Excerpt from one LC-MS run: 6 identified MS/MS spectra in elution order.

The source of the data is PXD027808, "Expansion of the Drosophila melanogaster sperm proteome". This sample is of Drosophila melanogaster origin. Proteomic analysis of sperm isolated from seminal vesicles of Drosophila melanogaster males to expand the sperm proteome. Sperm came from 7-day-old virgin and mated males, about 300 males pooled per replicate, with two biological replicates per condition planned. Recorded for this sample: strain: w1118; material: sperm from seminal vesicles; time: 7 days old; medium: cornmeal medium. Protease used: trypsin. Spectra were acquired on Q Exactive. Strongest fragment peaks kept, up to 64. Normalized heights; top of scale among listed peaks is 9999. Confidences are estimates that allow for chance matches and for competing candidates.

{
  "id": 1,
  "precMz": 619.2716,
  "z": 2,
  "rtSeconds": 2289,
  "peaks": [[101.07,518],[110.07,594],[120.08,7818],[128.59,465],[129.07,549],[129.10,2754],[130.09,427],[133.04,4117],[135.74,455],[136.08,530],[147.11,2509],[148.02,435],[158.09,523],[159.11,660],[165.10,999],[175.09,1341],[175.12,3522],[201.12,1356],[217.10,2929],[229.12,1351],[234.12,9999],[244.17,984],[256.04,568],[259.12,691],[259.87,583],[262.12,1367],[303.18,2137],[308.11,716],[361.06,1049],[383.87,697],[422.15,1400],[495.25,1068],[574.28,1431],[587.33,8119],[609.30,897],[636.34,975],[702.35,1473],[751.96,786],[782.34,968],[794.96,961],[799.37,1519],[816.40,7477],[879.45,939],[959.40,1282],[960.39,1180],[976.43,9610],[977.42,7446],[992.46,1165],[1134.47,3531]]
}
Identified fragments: 101.07: Q immonium; 120.08: F immonium; 133.04: C(cam) immonium; 158.09: y1-NH3; 175.12: y1; 234.12: a2; 262.12: b2; 303.18: y2; 308.11: internal FC[Carbamidomethyl]; 422.15: b3; 587.33: y5; 799.37: y7-NH3; 816.40: y7; 959.40: y8-NH3; 976.43: y8
Possible sequences:
  NFC[Carbamidomethyl]NDGNLQR, confident

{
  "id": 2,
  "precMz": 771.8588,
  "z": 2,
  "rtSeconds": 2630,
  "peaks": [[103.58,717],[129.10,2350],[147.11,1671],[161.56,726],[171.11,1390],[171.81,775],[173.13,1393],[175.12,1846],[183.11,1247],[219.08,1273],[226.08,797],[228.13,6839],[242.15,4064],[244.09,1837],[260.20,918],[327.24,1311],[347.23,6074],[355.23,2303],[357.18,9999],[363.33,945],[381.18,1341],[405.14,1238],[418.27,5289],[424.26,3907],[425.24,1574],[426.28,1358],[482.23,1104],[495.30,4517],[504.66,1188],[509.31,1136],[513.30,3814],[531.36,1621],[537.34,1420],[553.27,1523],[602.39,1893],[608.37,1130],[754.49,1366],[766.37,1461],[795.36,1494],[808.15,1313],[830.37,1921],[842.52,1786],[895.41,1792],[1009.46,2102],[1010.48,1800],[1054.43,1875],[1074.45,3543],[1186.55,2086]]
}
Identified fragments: 129.10: y1-H2O; 147.11: y1; 228.13: b2; 357.18: b3; 381.18: y3; 482.23: y4; 553.27: y5; 766.37: y7-CH4SO; 830.37: y7; 895.41: y8-CH4SO; 1009.46: y9-CH4SO; 1186.55: y10
Possible sequences:
  LNELNENYATSM[Oxidation]K, confident

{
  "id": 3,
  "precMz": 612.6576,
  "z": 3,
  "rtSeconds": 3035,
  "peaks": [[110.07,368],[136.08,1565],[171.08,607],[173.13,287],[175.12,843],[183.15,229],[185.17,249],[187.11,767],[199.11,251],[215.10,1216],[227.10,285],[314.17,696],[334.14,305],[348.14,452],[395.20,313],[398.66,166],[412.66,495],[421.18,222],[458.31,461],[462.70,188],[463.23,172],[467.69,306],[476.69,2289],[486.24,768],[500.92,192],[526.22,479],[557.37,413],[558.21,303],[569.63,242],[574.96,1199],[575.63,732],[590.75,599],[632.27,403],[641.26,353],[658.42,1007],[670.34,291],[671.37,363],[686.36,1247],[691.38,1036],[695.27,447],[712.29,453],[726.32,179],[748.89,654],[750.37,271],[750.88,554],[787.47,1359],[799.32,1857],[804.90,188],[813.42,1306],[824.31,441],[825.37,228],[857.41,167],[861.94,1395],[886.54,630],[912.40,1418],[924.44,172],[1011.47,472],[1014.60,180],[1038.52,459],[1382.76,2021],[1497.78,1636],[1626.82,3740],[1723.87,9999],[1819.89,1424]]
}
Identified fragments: 110.07: H immonium; 175.12: y1; 183.15: a2; 486.24: y4; 574.96: y15 3+; 686.36: y6; 691.38: y12 2+; 748.89: y13 2+; 804.90: y14-NH3 2+; 813.42: y14 2+; 861.94: y15 2+
Possible sequences:
  LPEDTRPEVISISSHR, fairly confident

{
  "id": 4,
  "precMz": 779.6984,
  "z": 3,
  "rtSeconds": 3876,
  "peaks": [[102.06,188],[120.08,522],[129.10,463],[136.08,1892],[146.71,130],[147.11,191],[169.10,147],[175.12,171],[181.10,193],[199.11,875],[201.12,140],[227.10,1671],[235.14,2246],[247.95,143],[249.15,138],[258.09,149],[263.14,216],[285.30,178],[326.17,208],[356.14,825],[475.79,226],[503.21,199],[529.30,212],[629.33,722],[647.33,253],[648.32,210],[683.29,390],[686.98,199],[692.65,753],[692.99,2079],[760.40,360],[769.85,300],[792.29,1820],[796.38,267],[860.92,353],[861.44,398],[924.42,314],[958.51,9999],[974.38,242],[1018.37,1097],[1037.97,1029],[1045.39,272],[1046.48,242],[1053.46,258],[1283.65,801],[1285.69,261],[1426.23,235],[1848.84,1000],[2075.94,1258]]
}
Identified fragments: 102.06: E immonium; 120.08: F immonium; 129.10: y1-H2O; 136.08: Y immonium; 147.11: y1; 181.10: internal PT-H2O; 199.11: internal PT; 201.12: internal LS; 227.10: internal PE; 235.14: a2; 258.09: internal PC[Carbamidomethyl]; 263.14: b2; 326.17: internal PEV; 356.14: internal PEE; 503.21: internal PEEF; 529.30: y9 2+; 629.33: y5-H2O; 647.33: y5; 760.40: y6; 792.29: internal PEEFC[Carbamidomethyl]E; 958.51: y8; 1037.97: y17 2+; 1283.65: y11; 1848.84: y15
Possible sequences:
  VYPEEFC[Carbamidomethyl]EPEVPTLSRPC[Carbamidomethyl]K, fairly confident

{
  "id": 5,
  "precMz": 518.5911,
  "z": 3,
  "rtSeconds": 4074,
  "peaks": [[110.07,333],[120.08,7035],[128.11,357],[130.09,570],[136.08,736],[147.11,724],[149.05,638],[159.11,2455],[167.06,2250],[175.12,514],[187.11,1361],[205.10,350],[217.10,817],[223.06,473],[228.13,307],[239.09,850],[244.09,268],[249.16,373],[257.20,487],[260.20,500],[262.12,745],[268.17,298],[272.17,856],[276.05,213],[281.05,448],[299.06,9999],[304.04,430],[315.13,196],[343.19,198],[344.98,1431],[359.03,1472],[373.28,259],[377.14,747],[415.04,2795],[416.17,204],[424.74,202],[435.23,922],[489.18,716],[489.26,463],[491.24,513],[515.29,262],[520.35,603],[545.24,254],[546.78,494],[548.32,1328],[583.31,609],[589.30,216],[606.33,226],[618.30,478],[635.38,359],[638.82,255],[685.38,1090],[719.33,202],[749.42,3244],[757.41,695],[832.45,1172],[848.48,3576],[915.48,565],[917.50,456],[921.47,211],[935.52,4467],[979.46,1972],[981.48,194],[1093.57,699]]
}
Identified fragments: 110.07: H immonium; 120.08: F immonium; 136.08: Y immonium; 175.12: y1; 262.12: b2; 272.17: y2; 315.13: internal NEA; 343.19: y5 2+; 435.23: y3; 546.78: y8 2+; 548.32: y4; 685.38: y5; 832.45: y6; 915.48: y7-CH4SO
Possible sequences:
  FNEAIM[Oxidation]FHLYPR, confident
Likely interfering peptide: VSVNDFIIK (2+, m/z 517.80): 147.11: y1; 187.11: b2; 260.20: y2; 373.28: y3; 520.35: y4; 635.38: y5; 749.42: y6; 848.48: y7; 935.52: y8

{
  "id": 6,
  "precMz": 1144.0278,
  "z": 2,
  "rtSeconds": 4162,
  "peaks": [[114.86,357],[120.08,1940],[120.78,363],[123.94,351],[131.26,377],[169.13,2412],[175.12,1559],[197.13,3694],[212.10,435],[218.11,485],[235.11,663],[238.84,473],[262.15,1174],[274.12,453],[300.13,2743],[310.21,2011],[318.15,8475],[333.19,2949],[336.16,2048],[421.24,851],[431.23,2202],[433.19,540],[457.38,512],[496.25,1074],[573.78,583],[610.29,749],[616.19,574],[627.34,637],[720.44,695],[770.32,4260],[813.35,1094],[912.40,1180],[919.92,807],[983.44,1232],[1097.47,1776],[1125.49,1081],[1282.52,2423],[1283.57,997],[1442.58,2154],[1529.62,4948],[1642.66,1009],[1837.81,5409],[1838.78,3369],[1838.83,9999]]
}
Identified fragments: 120.08: F immonium; 169.13: internal PV-CO; 175.12: y1; 197.13: internal PV; 235.11: b2; 262.15: y2; 310.21: internal LPV; 318.15: b3-H2O; 333.19: y3; 336.16: b3; 431.23: b4-H2O; 496.25: y4; 610.29: y5; 627.34: b6-H2O; 770.32: y6; 813.35: y14-NH3 2+; 919.92: y16 2+; 983.44: y8; 1097.47: y9; 1442.58: y12; 1529.62: y13; 1838.83: y16
Possible sequences:
  FSTLPVLSC[Carbamidomethyl]GQNNVC[Carbamidomethyl]NYASR, confident